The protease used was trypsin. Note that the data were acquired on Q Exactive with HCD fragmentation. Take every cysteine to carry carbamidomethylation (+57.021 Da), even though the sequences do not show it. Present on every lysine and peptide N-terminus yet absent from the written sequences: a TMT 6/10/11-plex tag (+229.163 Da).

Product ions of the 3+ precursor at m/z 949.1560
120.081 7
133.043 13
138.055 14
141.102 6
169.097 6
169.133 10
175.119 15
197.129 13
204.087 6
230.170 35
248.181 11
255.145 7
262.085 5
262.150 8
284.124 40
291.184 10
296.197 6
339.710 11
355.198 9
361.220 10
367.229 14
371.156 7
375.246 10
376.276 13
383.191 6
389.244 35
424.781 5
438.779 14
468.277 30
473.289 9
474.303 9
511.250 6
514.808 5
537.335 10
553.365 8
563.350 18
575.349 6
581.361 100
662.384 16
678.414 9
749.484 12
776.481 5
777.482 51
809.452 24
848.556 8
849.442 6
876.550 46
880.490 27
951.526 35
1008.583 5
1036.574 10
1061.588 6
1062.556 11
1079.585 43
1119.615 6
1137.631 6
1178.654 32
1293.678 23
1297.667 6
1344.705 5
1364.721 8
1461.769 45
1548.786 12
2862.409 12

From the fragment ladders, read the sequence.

Charge 3+ and m/z 949.1560 put the neutral mass of the precursor at 2844.446 Da.

y-ion series, C-terminus onward, starting at 19.018 (water plus a proton):
y1 175.119: +156.101 = R
y2 262.150: +87.031 = S
y3 361.220: +99.070 = V
y4 474.303: +113.083 = L/I
y5 575.349: +101.046 = T
y6 662.384: +87.035 = S
y7 809.452: +147.068 = F
y8 880.490: +71.038 = A
y9 951.526: +71.036 = A
y10 1079.585: +128.059 = Q
y11 1178.654: +99.069 = V
y12 1293.678: +115.024 = D
y13 1364.721: +71.043 = A
y14 1461.769: +97.048 = P
Whole peptide (MH+) minus the last y ion: 1383.68 = a stretch of undetermined residues

Stepping through the b ions from the N-terminus, beginning from a proton (1.007):
b1 367.229: +366.222 = H with the terminal +229.16
b2 468.277: +101.048 = T
b3 581.361: +113.084 = L/I
b4 678.414: +97.053 = P
b5 777.482: +99.068 = V
b6 876.550: +99.068 = V
b7 1036.574: +160.024 = C(+57.02)
b8 1137.631: +101.057 = T
b9 1297.667: +160.036 = C(+57.02)

Joining the ladders at b 1297.667 and y 1461.769: 87.02 = S

Matched peptide: HTLPVVCTCSPADVQAAFSTIVSR. Calculated mass: 2844.447 Da. Caveat: nothing in these steps tells L from I.

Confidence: 99%
Peak identities: imm(F) = 120.08 | imm(C(cam)) = 133.04 | int(PA-CO) = 141.10 | int(PA) = 169.10 | int(PV-CO) = 169.13 | y1 = 175.12 | int(PV) = 197.13 | whole tag = 230.17 | int(CT) = 262.09 | y2 = 262.15 | int(PAD) = 284.12 | b3 2+ = 291.18 | int(PVV) = 296.20 | b4 2+ = 339.71 | y3 = 361.22 | b1 = 367.23 | int(SPAD) = 371.16 | int(PADV) = 383.19 | b5 2+ = 389.24 | b6 2+ = 438.78 | b2 = 468.28 | y4 = 474.30 | int(PADVQ) = 511.25 | a3 = 553.37 | b3-H2O = 563.35 | y5 = 575.35 | b3 = 581.36 | y6 = 662.38 | b4 = 678.41 | a5 = 749.48 | b5 = 777.48 | y7 = 809.45 | a6 = 848.56 | b6 = 876.55 | y8 = 880.49 | y9 = 951.53 | a7 = 1008.58 | b7 = 1036.57 | y10-NH3 = 1062.56 | y10 = 1079.59 | b8-H2O = 1119.62 | b8 = 1137.63 | y11 = 1178.65 | y12 = 1293.68 | b9 = 1297.67 | y13 = 1364.72 | y14 = 1461.77